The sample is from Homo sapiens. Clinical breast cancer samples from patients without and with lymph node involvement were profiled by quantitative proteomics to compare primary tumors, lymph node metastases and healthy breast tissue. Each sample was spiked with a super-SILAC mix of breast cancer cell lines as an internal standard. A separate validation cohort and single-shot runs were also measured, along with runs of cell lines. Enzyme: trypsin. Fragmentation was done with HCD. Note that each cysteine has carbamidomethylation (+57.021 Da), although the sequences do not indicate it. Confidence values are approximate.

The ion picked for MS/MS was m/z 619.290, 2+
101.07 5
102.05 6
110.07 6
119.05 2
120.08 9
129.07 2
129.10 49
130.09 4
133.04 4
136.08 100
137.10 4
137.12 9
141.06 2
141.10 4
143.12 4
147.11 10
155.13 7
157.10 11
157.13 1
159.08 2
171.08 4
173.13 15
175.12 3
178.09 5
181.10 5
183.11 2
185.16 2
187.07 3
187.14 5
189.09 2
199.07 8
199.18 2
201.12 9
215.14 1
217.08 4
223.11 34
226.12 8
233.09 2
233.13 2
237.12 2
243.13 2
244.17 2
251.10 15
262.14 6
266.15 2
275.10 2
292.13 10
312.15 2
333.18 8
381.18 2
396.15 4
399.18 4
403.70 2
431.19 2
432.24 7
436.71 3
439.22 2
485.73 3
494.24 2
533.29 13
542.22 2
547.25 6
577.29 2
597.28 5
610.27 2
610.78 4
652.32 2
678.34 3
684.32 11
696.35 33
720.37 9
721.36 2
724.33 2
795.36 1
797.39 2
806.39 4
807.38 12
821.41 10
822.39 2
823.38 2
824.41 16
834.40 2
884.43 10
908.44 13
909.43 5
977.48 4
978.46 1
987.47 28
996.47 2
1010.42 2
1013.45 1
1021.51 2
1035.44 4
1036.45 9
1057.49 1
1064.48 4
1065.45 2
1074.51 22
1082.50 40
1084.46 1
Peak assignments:
147.11 y1 +K
262.14 y2 +N[Deamidated]
333.18 y3 +A
432.24 y4 +V
533.29 y5 +T
696.35 y6 +Y
824.41 y7 +Q
987.47 y8 +Y
494.24 y8++
1074.51 y9 +S
251.10 b2 +YS
542.22 b4 +YQ
129.10 y1-H2O
130.09 y1-NH3
678.34 y6-H2O
807.38 y7-NH3
403.70 y7-H2O++
485.73 y8-NH3++
1057.49 y9-NH3
233.09 b2-H2O
396.15 b3-H2O
223.11 a2
159.08 AN[Deamidated]-CO internal
173.13 TV-CO internal
183.11 TV-H2O internal
187.07 AN[Deamidated] internal
201.12 TV internal
292.13 YQ internal
101.07 imm. Q
136.08 imm. Y
Suggested sequence: YSYQYTVAN[Deamidated]K, 99%
Chemical formula: C57H80N12O19; Theoretical neutral mass: 1236.5663 Da; Intensity explained: 58%; Backbone bonds with an ion: 9 of 9; Protein match: Endoplasmic reticulum-Golgi intermediate compartment protein 1 (ERGIC1, Q969X5); Location: 205-214; Observed mass: 1236.565 Da; Residues whose order the peaks leave open: none